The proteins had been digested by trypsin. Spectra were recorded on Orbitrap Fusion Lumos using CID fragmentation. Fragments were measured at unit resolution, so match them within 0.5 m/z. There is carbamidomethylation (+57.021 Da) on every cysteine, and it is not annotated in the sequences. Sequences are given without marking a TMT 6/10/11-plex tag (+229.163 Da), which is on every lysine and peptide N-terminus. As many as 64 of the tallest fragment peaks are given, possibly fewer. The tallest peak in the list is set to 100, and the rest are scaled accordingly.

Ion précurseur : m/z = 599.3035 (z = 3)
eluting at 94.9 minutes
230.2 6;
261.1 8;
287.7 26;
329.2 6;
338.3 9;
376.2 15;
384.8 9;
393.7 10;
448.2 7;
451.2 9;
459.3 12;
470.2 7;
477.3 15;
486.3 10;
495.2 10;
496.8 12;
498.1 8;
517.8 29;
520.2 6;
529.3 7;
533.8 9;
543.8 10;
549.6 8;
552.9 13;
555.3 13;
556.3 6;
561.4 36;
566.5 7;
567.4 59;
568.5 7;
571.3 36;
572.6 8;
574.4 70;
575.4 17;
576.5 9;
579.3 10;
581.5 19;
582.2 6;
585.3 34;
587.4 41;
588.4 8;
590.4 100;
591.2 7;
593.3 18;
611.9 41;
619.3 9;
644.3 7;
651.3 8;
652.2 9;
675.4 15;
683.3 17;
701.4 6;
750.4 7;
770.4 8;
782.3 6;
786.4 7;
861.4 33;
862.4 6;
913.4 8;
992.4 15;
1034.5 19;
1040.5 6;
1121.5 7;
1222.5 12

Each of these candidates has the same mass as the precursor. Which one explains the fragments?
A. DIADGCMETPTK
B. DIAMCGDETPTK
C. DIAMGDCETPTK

Option A: DIADGCMETPTK. The number of matched b and y ions is 14 for A, 11 for B and 11 for C.

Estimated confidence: 99%
Interpreted peaks: 287.7 is y3^2, 338.3 is y4^2, 376.2 is y1, 459.3 is y2-H2O or y6-H2O^2, 477.3 is y2, 496.8 is b7^2, 529.3 is b3, 561.4 is b8^2, 574.4 is y3, 575.4 is y3 isotope, 593.3 is precursor-H2O^3, 611.9 is b9^2, 644.3 is b4, 651.3 is b10-H2O^2, 675.4 is y4, 683.3 is b5-H2O, 701.4 is b5, 786.4 is y5-H2O, 861.4 is b6, 862.4 is b6 isotope, 992.4 is b7, 1121.5 is b8, 1222.5 is b9